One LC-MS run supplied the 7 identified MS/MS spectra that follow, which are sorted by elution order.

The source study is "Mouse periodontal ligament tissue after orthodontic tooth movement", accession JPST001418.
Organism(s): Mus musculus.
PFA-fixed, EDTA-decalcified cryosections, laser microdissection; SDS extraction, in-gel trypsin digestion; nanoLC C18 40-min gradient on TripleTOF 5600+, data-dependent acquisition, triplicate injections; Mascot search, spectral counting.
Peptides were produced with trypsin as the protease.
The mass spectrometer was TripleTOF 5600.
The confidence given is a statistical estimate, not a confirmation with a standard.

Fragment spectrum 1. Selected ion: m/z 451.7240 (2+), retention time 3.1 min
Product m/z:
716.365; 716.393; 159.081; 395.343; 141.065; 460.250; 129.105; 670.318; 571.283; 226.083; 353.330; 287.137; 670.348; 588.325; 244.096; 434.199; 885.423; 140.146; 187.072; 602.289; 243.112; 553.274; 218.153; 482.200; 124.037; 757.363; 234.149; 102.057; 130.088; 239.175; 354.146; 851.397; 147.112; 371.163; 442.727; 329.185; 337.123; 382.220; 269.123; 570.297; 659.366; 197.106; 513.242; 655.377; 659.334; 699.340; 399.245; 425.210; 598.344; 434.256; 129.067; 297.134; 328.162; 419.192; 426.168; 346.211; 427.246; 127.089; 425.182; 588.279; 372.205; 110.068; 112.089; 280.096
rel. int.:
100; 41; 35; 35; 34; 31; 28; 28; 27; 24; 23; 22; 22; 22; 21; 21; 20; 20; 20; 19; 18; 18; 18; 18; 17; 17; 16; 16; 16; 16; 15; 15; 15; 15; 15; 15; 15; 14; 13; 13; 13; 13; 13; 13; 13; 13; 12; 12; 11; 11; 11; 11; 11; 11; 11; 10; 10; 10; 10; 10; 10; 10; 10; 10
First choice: GEGAQNQAK
Confidence: high
Chemical formula: C35H59N13O15
What each peak is:
716.365  y7
460.250  y4
571.283  y5-17
226.083  b3-18
244.096  b3
187.072  b2
218.153  y2
130.088  y1-17
147.112  y1
329.185  y3-17
699.340  y7-17
426.168  b5-17
346.211  y3
425.182  b5-18

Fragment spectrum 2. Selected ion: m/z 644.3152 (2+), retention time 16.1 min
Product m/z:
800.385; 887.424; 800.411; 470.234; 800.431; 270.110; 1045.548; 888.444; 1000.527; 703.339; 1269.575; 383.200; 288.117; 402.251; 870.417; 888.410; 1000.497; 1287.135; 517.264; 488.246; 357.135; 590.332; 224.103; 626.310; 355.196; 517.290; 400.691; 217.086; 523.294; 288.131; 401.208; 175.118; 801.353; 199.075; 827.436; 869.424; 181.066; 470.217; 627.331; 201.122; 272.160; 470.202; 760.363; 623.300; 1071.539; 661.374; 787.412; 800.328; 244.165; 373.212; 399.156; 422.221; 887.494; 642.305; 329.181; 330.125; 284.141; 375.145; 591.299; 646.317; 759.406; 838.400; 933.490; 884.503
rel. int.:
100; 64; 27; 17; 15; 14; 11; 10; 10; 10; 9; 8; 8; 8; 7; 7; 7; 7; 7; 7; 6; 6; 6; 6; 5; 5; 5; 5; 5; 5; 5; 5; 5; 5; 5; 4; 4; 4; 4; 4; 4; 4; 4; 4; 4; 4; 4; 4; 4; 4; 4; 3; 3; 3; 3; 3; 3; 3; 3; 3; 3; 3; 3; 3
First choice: ESALSPGEDVQR
Confidence: high
Chemical formula: C52H86N16O22
What each peak is:
800.385  y7
887.424  y8
270.110  b3-18
703.339  y6
288.117  b3
402.251  y3
1000.497  y9
517.264  y4
355.196  LSPG internal
400.691  y7^2
217.086  b2
401.208  b4
175.118  y1
199.075  b2-18
869.424  y8-18
470.217  b5-18
201.122  LS internal
272.160  SAL internal
1071.539  y10
642.305  b7
646.317  y5

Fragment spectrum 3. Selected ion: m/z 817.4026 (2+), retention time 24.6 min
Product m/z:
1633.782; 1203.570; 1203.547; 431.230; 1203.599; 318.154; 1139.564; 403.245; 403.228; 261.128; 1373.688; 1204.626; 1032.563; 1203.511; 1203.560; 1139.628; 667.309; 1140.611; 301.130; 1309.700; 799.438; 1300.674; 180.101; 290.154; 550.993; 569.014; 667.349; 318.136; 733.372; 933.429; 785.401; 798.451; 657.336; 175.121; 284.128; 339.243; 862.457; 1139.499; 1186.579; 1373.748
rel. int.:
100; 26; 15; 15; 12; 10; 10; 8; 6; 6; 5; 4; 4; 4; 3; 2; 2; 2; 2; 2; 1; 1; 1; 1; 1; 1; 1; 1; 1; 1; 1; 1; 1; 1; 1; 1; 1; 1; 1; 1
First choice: IM(ox)GIPEDEQM(ox)GLLR
Confidence: fairly high
Chemical formula: C68H116N18O24S2
What each peak is:
1203.570  y10
431.230  b4
318.154  b3
403.245  a4
261.128  b2
1373.688  y12
290.154  a3
798.451  y7-64
657.336  b6
175.121  y1
862.457  y7

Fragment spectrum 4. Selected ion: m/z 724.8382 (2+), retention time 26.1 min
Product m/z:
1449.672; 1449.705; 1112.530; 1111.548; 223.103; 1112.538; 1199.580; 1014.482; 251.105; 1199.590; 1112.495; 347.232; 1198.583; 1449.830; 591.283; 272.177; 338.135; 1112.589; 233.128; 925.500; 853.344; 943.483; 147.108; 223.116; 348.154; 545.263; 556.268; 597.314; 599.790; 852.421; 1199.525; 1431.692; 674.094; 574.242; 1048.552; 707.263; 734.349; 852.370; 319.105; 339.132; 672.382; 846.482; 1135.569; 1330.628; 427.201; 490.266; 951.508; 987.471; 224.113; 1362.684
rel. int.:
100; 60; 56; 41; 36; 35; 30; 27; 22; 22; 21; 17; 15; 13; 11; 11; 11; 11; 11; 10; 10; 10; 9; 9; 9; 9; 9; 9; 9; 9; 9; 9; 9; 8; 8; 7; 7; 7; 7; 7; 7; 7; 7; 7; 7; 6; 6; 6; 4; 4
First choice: SYSPYDM(ox)LESIK
Confidence: fairly high
Chemical formula: C64H97N13O23S
What each peak is:
1111.548  y9
1014.482  y8
251.105  b2
347.232  y3
1198.583  y10
591.283  y10-17^2
338.135  b3
556.268  y9^2
599.790  y10^2

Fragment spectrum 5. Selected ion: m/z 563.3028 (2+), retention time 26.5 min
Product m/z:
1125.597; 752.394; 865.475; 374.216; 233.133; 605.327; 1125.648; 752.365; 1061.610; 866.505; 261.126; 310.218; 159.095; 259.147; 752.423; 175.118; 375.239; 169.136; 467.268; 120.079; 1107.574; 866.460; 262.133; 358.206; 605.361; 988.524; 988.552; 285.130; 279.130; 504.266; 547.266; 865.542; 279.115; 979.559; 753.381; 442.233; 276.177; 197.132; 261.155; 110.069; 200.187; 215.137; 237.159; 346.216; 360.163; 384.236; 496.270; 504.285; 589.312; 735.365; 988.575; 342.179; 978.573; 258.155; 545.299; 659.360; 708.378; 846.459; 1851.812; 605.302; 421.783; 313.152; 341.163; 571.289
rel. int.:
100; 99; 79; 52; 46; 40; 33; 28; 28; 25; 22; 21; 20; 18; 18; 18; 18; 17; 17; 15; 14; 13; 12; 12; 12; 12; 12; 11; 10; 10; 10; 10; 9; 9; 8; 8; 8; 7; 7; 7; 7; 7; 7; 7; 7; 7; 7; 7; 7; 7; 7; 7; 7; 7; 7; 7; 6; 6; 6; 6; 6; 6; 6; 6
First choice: M(ox)LLFTEVTR
Confidence: high
Chemical formula: C50H84N12O15S
What each peak is:
1125.597  precursor
752.394  y6
865.475  y7
374.216  b3
233.133  a2
605.327  y5
261.126  b2
175.118  y1
375.239  y3
120.079  immonium F
358.206  y3-17
346.216  a3
504.285  y4
735.365  y6-17
978.573  y8
258.155  y2-18

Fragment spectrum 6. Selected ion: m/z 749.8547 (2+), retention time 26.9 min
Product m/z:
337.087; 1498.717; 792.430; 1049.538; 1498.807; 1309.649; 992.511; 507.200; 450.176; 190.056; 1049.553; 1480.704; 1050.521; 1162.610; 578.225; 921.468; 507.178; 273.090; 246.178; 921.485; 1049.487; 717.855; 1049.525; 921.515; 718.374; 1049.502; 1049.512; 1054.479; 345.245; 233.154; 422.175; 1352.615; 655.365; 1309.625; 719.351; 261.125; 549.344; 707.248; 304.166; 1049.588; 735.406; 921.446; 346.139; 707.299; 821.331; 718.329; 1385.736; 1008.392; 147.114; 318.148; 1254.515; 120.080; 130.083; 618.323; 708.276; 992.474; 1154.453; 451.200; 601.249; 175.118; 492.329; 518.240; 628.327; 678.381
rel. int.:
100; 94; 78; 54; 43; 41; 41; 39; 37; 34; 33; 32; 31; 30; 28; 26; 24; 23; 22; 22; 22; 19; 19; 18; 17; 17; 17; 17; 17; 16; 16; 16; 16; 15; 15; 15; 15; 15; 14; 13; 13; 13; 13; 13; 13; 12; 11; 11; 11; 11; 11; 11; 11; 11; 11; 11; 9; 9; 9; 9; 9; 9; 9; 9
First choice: (ac)-M(ox)M(ox)LGAEGGEGFVVK
Confidence: high
Chemical formula: C64H103N15O22S2
What each peak is:
337.087  b2
792.430  y8
1309.649  y13
992.511  y10
507.200  b4
450.176  b3
190.056  b1
1162.610  y12
578.225  b5
921.468  y9
273.090  b2-64
246.178  y2
717.855  precursor-64^2
1049.525  y11
718.374  y7-17
345.245  y3
422.175  a3
261.125  M(ox)L internal
549.344  y5
304.166  GFV internal
735.406  y7
821.331  b8
147.114  y1
318.148  M(ox)LG internal
120.080  immonium F
1154.453  b11
678.381  y6

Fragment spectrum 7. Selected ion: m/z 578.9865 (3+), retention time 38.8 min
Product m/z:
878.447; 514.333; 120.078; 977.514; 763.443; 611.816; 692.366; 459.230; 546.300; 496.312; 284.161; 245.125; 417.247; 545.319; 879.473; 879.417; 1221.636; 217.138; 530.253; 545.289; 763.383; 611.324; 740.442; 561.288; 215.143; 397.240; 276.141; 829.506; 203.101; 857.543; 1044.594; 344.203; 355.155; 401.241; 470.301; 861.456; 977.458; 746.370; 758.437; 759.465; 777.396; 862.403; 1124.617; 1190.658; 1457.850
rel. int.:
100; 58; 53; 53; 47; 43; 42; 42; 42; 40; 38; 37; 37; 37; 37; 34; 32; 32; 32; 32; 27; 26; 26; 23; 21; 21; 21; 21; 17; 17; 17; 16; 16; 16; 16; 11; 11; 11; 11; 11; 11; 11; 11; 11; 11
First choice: LTSLVPFVDAFQLER
Confidence: fairly high
Chemical formula: C81H127N19O23
What each peak is:
878.447  y7
514.333  b5
977.514  y8
459.230  PFVD internal
496.312  b5-18
284.161  b3-18
417.247  y3
1221.636  y10
611.324  y10^2
740.442  b7-18
215.143  b2
401.241  TSLV internal
1190.658  b11